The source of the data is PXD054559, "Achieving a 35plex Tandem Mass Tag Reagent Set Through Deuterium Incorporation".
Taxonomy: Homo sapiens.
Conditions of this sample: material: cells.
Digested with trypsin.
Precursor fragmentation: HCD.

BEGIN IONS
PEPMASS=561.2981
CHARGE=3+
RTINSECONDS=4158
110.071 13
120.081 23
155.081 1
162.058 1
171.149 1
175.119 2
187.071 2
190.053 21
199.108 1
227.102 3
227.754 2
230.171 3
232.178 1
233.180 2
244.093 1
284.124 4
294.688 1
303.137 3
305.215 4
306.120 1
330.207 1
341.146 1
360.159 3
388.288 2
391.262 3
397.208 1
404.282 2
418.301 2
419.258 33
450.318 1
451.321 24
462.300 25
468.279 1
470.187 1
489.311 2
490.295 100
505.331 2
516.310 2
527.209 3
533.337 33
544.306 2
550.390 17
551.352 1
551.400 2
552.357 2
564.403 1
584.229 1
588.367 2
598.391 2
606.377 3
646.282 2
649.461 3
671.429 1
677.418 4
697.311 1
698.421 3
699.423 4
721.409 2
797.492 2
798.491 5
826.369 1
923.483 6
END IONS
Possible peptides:
  [Acetyl]-M[Oxidation]LGPEGGEGFVVK[TMTpro]: secure
Formula: C69[13C]7H121N15[15N]2O23S
Theoretical neutral mass: 1680.8717 Da
Precursor error: +0.4 ppm
Share of listed intensity explained: 28%
Bond coverage: 6 of 12
Protein match: Heterogeneous nuclear ribonucleoprotein F (HNRNPF, P52597)
Precursor neutral mass: 1680.872 Da
Order taken from the database: P4-F10
Interpreted peaks: imm(F) (120.081), a1 (162.058), b1 (190.053), internal-EGG (244.093), internal-GPE (284.124), b2 (303.137), cleaved tag (305.215), internal-GPEG (341.146), b3 (360.159), internal-LGPE (397.208), y1 (451.321), internal-PEGGE (470.187), internal-PEGGEG (527.209), y2 (550.390), y3 (649.461)